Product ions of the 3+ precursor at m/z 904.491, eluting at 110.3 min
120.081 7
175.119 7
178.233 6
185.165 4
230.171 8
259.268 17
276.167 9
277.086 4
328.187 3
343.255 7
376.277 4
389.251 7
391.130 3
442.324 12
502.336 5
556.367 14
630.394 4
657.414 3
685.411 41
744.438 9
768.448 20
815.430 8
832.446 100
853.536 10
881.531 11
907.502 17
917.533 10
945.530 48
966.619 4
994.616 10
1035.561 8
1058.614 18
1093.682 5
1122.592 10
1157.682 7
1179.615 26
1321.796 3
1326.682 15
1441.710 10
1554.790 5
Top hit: (+229.16)-LVNEM(+15.99)ILVLDFGSQYNQLITR (0.99)
Modified residues: a TMT 6/10/11-plex tag on the N-terminus and oxidation on M5 | Molecular formula: C119[13C]4H200N29[15N]O36S | Calculated mass: 2710.4567 Da | Share of listed intensity explained: 90% | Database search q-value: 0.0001 | From protein: GMP synthase [glutamine-hydrolyzing] (guaA, P29727) | Taxon: Bacillus subtilis | Observed mass: 2710.451 Da | Order not fixed by the main ion series: none
Fragment annotation:
120.081 7 imm F
175.119 7 y1
178.233 6 unknown
185.165 4 unknown
230.171 8 cleaved tag
259.268 17 unknown
276.167 9 y2
277.086 4 EM(+15.99) internal
328.187 3 VLD internal
343.255 7 b1
376.277 4 unknown
389.251 7 y3
391.130 3 NEM(+15.99) internal
442.324 12 b2
502.336 5 y4
556.367 14 b3
630.394 4 y5
657.414 3 a4
685.411 41 b4
744.438 9 y6
768.448 20 b5-CH4SO
815.430 8 unknown
832.446 100 b5
853.536 10 unknown
881.531 11 b6-CH4SO
907.502 17 y7
917.533 10 a6
945.530 48 b6
966.619 4 unknown
994.616 10 b7-CH4SO
1035.561 8 y8
1058.614 18 b7
1093.682 5 b8-CH4SO
1122.592 10 y9
1157.682 7 b8
1179.615 26 y10
1321.796 3 b10-CH4SO
1326.682 15 y11
1441.710 10 y12
1554.790 5 y13

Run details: The sample is from Bacillus subtilis PY79. Experimental condition: strain: PY79; material: mature spores; extract: high pH reversed-phase peptide fraction; fraction: 6. Cleavage enzyme: trypsin. Acquired on Orbitrap Fusion.